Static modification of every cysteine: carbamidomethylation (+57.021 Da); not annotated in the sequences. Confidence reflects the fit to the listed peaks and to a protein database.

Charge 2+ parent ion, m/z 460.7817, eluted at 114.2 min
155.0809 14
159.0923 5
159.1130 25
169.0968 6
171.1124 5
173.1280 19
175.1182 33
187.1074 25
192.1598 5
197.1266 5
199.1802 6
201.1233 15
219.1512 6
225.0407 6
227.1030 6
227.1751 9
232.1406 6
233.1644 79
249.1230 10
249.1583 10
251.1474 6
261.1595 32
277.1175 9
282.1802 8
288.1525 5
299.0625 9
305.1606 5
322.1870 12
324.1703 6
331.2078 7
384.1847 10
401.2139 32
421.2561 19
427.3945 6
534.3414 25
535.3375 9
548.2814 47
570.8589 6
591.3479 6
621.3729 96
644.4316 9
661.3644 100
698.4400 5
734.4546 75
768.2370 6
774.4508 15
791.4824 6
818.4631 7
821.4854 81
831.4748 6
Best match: VSLSLVFR (0.99)
Monoisotopic mass: 919.5491 Da
Precursor mass error: -0.3 ppm
Protein: Methyltransferase type 11 domain-containing protein (aq_338, O66670)
Precursor neutral mass: 919.549 Da
Order not fixed by the main ion series: none
Matched peaks:
155.0809 14 ?
159.0923 5 ?
159.1130 25 a2
169.0968 6 b2-H2O
171.1124 5 ?
173.1280 19 SL-CO internal
175.1182 33 y1
187.1074 25 b2
192.1598 5 ?
197.1266 5 ?
199.1802 6 ?
201.1233 15 SL internal
219.1512 6 ?
225.0407 6 ?
227.1030 6 ?
227.1751 9 ?
232.1406 6 ?
233.1644 79 ?
249.1230 10 ?
249.1583 10 ?
251.1474 6 ?
261.1595 32 ?
277.1175 9 ?
282.1802 8 b3-H2O
288.1525 5 SLS internal
299.0625 9 ?
305.1606 5 y2-NH3
322.1870 12 y2
324.1703 6 ?
331.2078 7 ?
384.1847 10 ?
401.2139 32 ?
421.2561 19 y3
427.3945 6 ?
534.3414 25 y4
535.3375 9 ?
548.2814 47 ?
570.8589 6 ?
591.3479 6 ?
621.3729 96 y5
644.4316 9 ?
661.3644 100 ?
698.4400 5 ?
734.4546 75 y6
768.2370 6 ?
774.4508 15 ?
791.4824 6 ?
818.4631 7 ?
821.4854 81 y7
831.4748 6 ?
Likely also present: FLIFPER (2+, m/z 461.26): 261.1595 = b2; 401.2139 = y3; 548.2814 = y4; 661.3644 = y5; 774.4508 = y6

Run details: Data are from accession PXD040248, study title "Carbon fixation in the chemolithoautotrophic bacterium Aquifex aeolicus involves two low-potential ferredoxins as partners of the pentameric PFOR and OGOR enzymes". Sample origin: Aquifex aeolicus. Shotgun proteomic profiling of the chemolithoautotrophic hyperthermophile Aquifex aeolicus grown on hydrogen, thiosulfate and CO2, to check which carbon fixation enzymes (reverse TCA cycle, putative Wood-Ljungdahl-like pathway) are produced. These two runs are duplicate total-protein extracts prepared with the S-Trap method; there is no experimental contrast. Sample details: strain: VF5; material: cells; medium: SME mineral medium with thiosulfate under H2/CO2; time: late exponential phase; extract: total protein extract (5% SDS), S-Trap digestion. The sample was digested using trypsin. Instrument: Q Exactive (fragmentation by HCD).